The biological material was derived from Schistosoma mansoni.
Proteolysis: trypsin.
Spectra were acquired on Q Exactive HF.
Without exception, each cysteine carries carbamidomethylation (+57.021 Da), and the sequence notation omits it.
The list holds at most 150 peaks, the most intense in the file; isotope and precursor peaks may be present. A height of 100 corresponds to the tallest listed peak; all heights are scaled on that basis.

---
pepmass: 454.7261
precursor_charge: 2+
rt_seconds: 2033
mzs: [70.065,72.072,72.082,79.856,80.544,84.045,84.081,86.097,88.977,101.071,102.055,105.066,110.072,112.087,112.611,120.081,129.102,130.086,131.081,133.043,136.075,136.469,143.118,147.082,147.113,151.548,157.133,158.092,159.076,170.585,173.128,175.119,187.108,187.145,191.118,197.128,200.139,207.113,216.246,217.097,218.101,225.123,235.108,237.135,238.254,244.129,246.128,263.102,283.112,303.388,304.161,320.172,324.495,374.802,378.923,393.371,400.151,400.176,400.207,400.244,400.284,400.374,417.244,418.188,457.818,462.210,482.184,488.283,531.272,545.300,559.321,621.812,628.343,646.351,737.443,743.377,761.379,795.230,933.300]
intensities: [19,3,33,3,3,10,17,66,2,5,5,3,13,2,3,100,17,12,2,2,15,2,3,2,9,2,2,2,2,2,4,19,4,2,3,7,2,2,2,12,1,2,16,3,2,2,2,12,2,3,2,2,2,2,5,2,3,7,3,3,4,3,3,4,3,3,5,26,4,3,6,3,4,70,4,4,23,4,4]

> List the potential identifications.
FDSAALER
Match probability: 99%

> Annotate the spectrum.
84.045  Imm-E-18
86.097  Imm-L/I
102.055  Imm-E
112.087  Imm-R-17
120.081  Imm-F
131.081  internal-SA-28
158.092  y1-17
159.076  internal-SA
175.119  y1
235.108  a2
263.102  b2
304.161  y2
417.244  y3
488.283  y4
559.321  y5
628.343  y6-18
646.351  y6
761.379  y7

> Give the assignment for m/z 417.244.
You are looking at y3 at m/z 417.244, which corresponds to the last 3 residues (LER), charge 1+.